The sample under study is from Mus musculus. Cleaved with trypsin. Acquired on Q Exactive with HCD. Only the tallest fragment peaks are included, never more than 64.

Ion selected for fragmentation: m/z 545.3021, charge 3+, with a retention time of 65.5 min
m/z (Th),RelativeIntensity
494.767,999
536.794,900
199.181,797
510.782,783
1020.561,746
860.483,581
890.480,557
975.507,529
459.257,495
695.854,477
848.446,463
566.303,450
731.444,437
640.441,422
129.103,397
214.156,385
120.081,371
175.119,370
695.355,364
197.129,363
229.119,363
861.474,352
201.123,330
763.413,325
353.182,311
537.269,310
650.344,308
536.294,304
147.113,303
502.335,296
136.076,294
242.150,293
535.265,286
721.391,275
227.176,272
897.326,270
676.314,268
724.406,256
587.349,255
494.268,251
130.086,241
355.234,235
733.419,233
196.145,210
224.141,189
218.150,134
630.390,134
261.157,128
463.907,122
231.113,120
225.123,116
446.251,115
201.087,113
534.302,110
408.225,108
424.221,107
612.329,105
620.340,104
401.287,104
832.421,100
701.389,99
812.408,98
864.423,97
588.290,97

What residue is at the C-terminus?
Arginine (R)

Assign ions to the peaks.
175.119 y1 +R, 401.287 y3 +II, 587.349 y5 +GE, 724.406 y6 +H, 1020.561 y9 +PAQ, 510.782 y9^2+, 227.176 b2 +LL, 355.234 b3 +Q, 566.303 y10-17^2+, 695.355 y12-18^2+, 695.854 y12-17^2+, 721.391 b13-18^2+, 199.181 a2

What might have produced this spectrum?
LLQMQPAQHGEIIR
P(correct): 99%

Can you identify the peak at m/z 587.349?
That peak, m/z 587.349, is y5: the last 5 residues (GEIIR), charge 1+.

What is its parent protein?
AP-3 complex subunit beta-1 (Ap3b1, Q9Z1T1), residues 469 to 482.

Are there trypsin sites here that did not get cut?
There are none.

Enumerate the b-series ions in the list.
b2 and b3.